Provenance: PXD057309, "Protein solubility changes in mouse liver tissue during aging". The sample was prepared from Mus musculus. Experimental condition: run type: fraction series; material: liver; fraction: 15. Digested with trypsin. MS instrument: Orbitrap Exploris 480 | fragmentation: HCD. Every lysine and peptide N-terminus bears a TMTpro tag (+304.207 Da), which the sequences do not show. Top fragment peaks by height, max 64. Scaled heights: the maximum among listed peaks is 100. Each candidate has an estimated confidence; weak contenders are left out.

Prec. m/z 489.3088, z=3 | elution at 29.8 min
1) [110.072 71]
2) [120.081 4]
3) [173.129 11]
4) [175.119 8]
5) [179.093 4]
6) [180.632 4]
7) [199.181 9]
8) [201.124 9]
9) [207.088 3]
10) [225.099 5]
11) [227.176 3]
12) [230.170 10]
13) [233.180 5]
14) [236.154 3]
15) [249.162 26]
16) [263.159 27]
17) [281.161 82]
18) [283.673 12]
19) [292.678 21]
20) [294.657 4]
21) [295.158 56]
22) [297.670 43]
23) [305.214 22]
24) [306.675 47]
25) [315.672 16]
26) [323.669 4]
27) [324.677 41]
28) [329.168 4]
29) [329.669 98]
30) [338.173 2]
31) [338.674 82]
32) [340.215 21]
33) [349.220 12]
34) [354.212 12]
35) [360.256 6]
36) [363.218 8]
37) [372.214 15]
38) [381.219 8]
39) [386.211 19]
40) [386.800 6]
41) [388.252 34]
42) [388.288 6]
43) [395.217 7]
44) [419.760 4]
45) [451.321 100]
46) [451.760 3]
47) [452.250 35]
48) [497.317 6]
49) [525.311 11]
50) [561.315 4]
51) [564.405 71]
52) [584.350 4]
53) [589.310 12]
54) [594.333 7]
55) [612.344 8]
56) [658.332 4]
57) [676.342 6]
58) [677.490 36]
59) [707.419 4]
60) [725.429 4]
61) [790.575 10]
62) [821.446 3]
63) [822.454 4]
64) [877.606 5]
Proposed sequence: M(ox)HSLLIK
How sure: almost certain
Modified residues: oxidation on M1 | Molecular formula: C54[13C]14H118N12[15N]4O16S | Error: +4.2 ppm | Intensity explained: 57% | Bond coverage: 6 of 6 | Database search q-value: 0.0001 | Source protein: Coatomer subunit alpha (Copa, Q8CIE6) | Observed mass: 1464.905 Da
Ions assigned: 451.321 -> y1 | 564.405 -> y2 | 677.490 -> y3 | 790.575 -> y4 | 877.606 -> y5 | 452.250 -> b1 | 589.310 -> b2 | 295.158 -> b2^2+ | 676.342 -> b3 | 338.674 -> b3^2+ | 395.217 -> b4^2+ | 451.760 -> b5^2+ | 525.311 -> b2-CH4SO | 612.344 -> b3-CH4SO | 658.332 -> b3-H2O | 329.669 -> b3-H2O^2+ | 725.429 -> b4-CH4SO | 386.211 -> b4-H2O^2+ | 561.315 -> a2 | 173.129 -> int(SL-CO) | 199.181 -> int(LL-CO) | 201.124 -> int(SL) | 207.088 -> int(HS-H2O) | 225.099 -> int(HS) | 227.176 -> int(LL) | 110.072 -> imm(H) | 305.214 -> tag ion